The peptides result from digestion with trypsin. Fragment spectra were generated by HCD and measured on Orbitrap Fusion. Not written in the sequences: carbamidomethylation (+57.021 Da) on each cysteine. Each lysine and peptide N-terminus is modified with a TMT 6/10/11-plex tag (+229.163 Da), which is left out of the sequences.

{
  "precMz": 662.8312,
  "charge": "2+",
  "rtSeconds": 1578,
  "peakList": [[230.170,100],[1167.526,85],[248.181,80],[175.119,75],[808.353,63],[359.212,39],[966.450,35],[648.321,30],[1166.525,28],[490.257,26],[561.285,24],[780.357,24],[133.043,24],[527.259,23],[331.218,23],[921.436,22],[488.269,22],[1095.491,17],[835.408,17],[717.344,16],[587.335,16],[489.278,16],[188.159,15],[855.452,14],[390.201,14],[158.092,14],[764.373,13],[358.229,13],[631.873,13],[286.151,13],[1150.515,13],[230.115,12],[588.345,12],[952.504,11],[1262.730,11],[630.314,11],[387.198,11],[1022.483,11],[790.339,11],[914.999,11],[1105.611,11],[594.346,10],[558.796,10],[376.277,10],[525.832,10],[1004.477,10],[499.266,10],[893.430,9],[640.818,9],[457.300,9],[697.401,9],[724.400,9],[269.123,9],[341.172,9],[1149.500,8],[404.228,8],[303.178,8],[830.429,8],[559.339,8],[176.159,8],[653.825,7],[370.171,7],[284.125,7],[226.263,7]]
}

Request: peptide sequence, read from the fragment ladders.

Neutral mass 1323.648 Da (precursor m/z 662.8312, 2+).

y series, C-terminal end first, starting from the mass of water plus a proton (19.018):
y1 175.119: +156.101 = R
y2 303.178: +128.059 = Q
y3 404.228: +101.050 = T
y? 764.373: +360.145 = unidentified residues
y? 835.408: +71.035 = A
y? 966.450: +131.042 = M
Between the last y ion and the whole peptide (MH+): 358.21 = E with the terminal +229.16

b ions in order from the N-terminus, measured from a proton (1.007):
b1 359.212: +358.205 = E with the terminal +229.16
b2 490.257: +131.045 = M
b3 561.285: +71.028 = A
b4 648.321: +87.036 = S
b5 808.353: +160.032 = C(+57.02)
b6 921.436: +113.083 = L/I
b7 1022.483: +101.047 = T
Step from the final b ion to the whole peptide (MH+ - H2O): 284.16 = a gap that fits Q + R (order open)

The peptide that matches is EMASCITQR, with a calculated mass of 1323.648 Da. The ladders do not distinguish L from I.

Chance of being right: 0.99
Interpreted peaks: 133.043 -> C(cam) immonium | 158.092 -> y_1-NH3 | 175.119 -> y_1 | 230.170 -> cleaved tag | 286.151 -> y_2-NH3 | 303.178 -> y_2 | 331.218 -> a_1 | 359.212 -> b_1 | 387.198 -> y_3-NH3 | 404.228 -> y_3 | 490.257 -> b_2 | 561.285 -> b_3 | 630.314 -> b_4-H2O | 648.321 -> b_4 | 653.825 -> p-H2O 2+ | 764.373 -> y_6 | 780.357 -> a_5 | 790.339 -> b_5-H2O | 808.353 -> b_5 | 835.408 -> y_7 | 921.436 -> b_6 | 966.450 -> y_8 | 1004.477 -> b_7-H2O | 1022.483 -> b_7